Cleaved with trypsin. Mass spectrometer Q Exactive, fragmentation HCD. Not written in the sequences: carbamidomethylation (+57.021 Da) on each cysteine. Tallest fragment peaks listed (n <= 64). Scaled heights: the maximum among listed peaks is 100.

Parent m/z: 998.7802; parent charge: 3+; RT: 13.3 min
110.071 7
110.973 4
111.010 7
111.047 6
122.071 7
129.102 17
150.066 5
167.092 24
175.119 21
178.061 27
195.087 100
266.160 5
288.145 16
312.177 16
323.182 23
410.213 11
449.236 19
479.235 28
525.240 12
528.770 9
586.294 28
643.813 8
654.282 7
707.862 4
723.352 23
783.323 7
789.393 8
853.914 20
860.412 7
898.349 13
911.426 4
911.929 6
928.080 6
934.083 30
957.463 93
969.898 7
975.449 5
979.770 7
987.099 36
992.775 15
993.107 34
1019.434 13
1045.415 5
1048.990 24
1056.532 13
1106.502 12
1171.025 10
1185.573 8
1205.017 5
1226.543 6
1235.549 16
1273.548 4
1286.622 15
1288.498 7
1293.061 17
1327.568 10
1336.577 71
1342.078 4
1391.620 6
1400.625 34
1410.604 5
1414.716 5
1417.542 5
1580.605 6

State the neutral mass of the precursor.
2993.319 Da = 3 × (m/z − 1.00728).

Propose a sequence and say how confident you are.
GHKSDEEDFQDEYKTEVPHHHHHR
Estimated confidence: secure

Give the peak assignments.
y1 at 175.119, y2 at 312.177, y3 at 449.236, y4 at 586.294, y5 at 723.352, y6 at 860.412, y7 at 957.463, y7 2+ at 479.235, y8 at 1056.532, y8 2+ at 528.770, y9 at 1185.573, y10 at 1286.622, y10 2+ at 643.813, y11 at 1414.716, y11 2+ at 707.862, y12 2+ at 789.393, y13 2+ at 853.914, y14 2+ at 911.426, y15 2+ at 975.449, y16 2+ at 1048.990, y17 2+ at 1106.502, y18 2+ at 1171.025, y19 2+ at 1235.549, y20 2+ at 1293.061, y21 2+ at 1336.577, y22 2+ at 1400.625, y22 3+ at 934.083, y23 3+ at 979.770, b2 at 195.087, b3 at 323.182, b4 at 410.213, b5 at 525.240, b6 at 654.282, b7 at 783.323, b8 at 898.349, b9 at 1045.415, b11 at 1288.498, b12 at 1417.542, b13 at 1580.605, b16 2+ at 969.898, b17 2+ at 1019.434, b20 2+ at 1205.017, b21 2+ at 1273.548, b22 2+ at 1342.078, b23 2+ at 1410.604, y19-H2O 2+ at 1226.543, y21-H2O 2+ at 1327.568, y22-H2O 2+ at 1391.620, a2 at 167.092, p-H2O 3+ at 992.775, p-NH3 3+ at 993.107, internal-HK at 266.160, imm. H at 110.071, y14 2+ 13C at 911.929